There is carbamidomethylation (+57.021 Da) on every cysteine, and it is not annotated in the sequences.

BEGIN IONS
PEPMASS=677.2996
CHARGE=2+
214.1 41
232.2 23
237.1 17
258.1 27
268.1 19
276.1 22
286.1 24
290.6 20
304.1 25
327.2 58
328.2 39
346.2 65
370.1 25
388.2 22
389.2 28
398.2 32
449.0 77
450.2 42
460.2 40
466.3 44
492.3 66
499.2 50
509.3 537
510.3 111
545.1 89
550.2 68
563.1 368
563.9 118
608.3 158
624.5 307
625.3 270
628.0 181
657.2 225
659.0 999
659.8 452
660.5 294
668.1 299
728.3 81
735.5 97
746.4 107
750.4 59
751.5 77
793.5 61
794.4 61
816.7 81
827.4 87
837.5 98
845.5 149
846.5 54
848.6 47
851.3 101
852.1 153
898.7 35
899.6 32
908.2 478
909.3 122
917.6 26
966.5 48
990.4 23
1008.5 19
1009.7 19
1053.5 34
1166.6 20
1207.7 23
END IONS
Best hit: (+42.01)-EESESAAVYNGR - 65%; alternatively other - 35%
Measured neutral mass: 1352.585 Da
Fragment ions: 232.2 [y2], 346.2 [y3], 370.1 [b3-H2O], 388.2 [b3], 492.3 [y4-NH3], 499.2 [b4-H2O], 509.3 [y4], 510.3 [y4 isotope], 608.3 [y5], 728.3 [b7-H2O], 746.4 [b7], 750.4 [y7], 827.4 [b8-H2O], 837.5 [y8], 845.5 [b8], 846.5 [b8 isotope], 966.5 [y9], 990.4 [b9-H2O], 1008.5 [b9], 1053.5 [y10]

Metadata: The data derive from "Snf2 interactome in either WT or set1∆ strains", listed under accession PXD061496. The material is from Saccharomyces cerevisiae. The digestion used trypsin. Tandem mass spectra were obtained on Orbitrap Fusion. The fragment scans are low resolution (about ±0.5 m/z).